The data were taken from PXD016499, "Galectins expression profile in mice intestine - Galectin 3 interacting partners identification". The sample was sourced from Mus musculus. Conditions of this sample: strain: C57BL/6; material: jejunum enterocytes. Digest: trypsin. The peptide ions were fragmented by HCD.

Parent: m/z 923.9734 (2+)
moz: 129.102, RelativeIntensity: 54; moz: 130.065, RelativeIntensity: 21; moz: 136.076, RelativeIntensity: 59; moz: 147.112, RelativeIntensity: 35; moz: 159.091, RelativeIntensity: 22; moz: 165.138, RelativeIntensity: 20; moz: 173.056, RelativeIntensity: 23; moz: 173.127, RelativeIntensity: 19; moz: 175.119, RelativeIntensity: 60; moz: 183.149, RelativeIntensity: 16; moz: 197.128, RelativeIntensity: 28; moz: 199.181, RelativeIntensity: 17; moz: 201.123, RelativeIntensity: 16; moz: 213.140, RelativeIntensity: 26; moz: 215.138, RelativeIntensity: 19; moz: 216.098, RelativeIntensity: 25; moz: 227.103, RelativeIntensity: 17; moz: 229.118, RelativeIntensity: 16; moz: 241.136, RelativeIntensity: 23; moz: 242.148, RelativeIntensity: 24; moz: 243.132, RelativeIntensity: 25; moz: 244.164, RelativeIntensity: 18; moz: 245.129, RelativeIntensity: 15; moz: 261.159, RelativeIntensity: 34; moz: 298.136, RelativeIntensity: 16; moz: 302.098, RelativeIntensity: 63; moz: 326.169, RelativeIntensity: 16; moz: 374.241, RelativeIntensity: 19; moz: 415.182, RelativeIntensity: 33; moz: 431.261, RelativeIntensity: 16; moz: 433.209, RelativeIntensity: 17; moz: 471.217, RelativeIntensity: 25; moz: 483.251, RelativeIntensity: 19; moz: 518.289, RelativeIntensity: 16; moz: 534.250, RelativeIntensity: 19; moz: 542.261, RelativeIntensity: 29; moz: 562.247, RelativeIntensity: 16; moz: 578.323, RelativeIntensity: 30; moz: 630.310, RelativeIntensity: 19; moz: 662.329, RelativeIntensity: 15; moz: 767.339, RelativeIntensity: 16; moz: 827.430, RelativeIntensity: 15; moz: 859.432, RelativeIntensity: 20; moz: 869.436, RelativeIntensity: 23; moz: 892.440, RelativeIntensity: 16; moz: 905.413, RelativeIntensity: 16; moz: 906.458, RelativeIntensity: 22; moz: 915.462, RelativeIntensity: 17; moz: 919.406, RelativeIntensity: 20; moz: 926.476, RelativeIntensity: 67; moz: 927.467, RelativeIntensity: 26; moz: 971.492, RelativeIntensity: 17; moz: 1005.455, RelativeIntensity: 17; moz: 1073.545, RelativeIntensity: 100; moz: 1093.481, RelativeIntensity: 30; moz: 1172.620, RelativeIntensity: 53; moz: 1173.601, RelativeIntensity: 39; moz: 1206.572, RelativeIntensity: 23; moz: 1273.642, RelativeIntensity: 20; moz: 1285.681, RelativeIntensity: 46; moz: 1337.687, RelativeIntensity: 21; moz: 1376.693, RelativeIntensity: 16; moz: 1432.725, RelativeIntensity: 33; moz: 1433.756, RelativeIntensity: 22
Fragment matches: y(1)-H2O 129.102; imm Y 136.076; y(1) 147.112; b(2) 173.056; b(3) 302.098; y(3) 374.241; b(4) 415.182; y(4) 431.261; b(5) 562.247; y(5) 578.323; y(7) 869.436; prec-NH3^2+ 915.462; y(8) 926.476; y(9) 1073.545; y(10) 1172.620; y(11) 1285.681
Proposed peptide: GDEIFLVFGYQFGNIK (confidence 0.99)
Molecular formula: C89H127N19O24
Error: +1.1 ppm
Matched intensity: 39%
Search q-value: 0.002
Neutral mass: 1845.932 Da
Termini: one end was not made by the enzyme